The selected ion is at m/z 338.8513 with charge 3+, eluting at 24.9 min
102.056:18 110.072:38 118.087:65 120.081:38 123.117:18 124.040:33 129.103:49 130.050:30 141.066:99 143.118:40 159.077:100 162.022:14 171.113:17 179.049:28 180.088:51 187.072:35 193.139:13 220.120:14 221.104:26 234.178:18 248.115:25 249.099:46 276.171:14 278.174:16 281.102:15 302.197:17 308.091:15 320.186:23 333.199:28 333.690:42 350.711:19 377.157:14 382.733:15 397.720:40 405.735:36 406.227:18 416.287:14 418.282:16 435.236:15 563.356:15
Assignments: y1 +V 118.087; y4 +KGL 416.287; y5 +F 563.356; y6++ +H 350.711; b2 +GE 187.072; y7-NH3++ 406.227; a2 159.077; Imm-E 102.056; Imm-H 110.072; Imm-F 120.081
Proposed peptide: GEQHFKGLV
Probability: 99%
Modifications: none; Chemical formula: C46H71N13O13; Theoretical neutral mass: 1013.5294 Da; Mass error: +2.6 ppm; Bonds covered: 5 of 8; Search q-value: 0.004; From protein: Albumin (Alb, P07724); Protein positions: 39-47; Neutral mass: 1013.532 Da; Stretches of unproven order: G1-E2, K6-L8

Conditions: Species of origin: Mus musculus. Enzyme field: none; sample not digested. Dissociation method: HCD.